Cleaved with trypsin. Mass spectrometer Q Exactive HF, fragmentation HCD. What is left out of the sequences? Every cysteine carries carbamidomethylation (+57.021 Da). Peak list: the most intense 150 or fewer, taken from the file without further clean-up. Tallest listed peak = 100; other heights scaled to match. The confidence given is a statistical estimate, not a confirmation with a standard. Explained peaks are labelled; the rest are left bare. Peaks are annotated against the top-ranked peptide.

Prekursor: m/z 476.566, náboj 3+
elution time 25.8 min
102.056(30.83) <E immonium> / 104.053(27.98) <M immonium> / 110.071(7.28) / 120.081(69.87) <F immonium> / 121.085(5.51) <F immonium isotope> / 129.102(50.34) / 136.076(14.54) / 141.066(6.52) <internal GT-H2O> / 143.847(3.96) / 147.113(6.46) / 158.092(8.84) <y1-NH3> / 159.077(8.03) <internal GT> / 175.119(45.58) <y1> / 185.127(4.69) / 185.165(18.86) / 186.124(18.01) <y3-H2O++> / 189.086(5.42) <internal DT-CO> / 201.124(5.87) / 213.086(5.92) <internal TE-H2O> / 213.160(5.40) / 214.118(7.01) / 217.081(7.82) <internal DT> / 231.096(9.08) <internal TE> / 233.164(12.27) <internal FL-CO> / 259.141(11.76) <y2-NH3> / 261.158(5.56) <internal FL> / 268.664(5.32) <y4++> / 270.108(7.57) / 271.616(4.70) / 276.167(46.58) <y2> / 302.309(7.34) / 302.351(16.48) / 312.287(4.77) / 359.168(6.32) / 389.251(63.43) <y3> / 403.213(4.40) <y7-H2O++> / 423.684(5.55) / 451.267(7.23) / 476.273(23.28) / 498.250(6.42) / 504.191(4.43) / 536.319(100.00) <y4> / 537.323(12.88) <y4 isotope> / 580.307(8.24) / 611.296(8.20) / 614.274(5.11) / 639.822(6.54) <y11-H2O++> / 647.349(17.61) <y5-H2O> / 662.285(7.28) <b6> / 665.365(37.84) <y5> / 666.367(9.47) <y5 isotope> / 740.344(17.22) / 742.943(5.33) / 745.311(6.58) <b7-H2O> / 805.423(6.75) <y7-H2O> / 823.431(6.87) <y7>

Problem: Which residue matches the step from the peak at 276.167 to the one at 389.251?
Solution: The peaks are 113.084 apart, matching leucine or isoleucine (L/I) with residue mass 113.084.

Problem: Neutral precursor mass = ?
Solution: By the relation M = (m/z − 1.00728) × 3, M is 1426.676 Da.

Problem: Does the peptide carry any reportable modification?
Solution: No, nothing to report.

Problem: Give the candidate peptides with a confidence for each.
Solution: MKDTEGTEFLTR - very high, 98%

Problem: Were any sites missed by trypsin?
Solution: 1, C-terminal to K2.

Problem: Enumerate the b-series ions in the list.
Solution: b6.

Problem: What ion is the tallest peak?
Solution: Assignment for m/z 536.319: y4, i.e. the last 4 residues (FLTR), charge 1+.

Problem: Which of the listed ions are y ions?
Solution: y1, y2, y3, y4, y5 and y7.